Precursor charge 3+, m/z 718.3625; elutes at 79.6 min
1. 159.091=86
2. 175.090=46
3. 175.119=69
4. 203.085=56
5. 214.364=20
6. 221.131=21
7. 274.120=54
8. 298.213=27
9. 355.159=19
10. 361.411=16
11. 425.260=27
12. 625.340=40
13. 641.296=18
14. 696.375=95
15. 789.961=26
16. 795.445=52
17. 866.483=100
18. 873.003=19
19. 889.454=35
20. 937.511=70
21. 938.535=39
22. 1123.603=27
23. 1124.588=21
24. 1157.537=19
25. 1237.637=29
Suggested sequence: MAAAGC(+57.02)QLLNWAAVAAEIHR - 0.99
Mods: carbamidomethylation on C6; Elemental formula: C93H149N29O26S2; Calculated monoisotopic mass: 2152.0670 Da; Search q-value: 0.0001; Species: Aspergillus brasiliensis; Residues the ladder does not order: M1-A2, A4-L9, A16-E17, I18-H19
Assigned peaks:
1. 159.091=86 (immonium W)
2. 175.090=46 (a2)
3. 175.119=69 (y1)
4. 203.085=56 (b2)
5. 214.364=20 (unassigned)
6. 221.131=21 (unassigned)
7. 274.120=54 (b3)
8. 298.213=27 (unassigned)
9. 355.159=19 (unassigned)
10. 361.411=16 (unassigned)
11. 425.260=27 (y3)
12. 625.340=40 (y5)
13. 641.296=18 (unassigned)
14. 696.375=95 (y6)
15. 789.961=26 (unassigned)
16. 795.445=52 (y7)
17. 866.483=100 (y8)
18. 873.003=19 (unassigned)
19. 889.454=35 (unassigned)
20. 937.511=70 (y9)
21. 938.535=39 (unassigned)
22. 1123.603=27 (y10)
23. 1124.588=21 (unassigned)
24. 1157.537=19 (unassigned)
25. 1237.637=29 (y11)

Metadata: The sample material stems from Aspergillus brasiliensis CBS 101740. Proteins briefly migrated in SDS-PAGE, excised as a single band, cysteines alkylated, trypsin digested; label-free LC-MS/MS on a Q Exactive HF. Conditions of this sample: strain: CBS 101740; material: conidia; treatment: untreated control; dose: 0 J/cm2. Proteolysis was carried out with trypsin. Instrument: Q Exactive HF.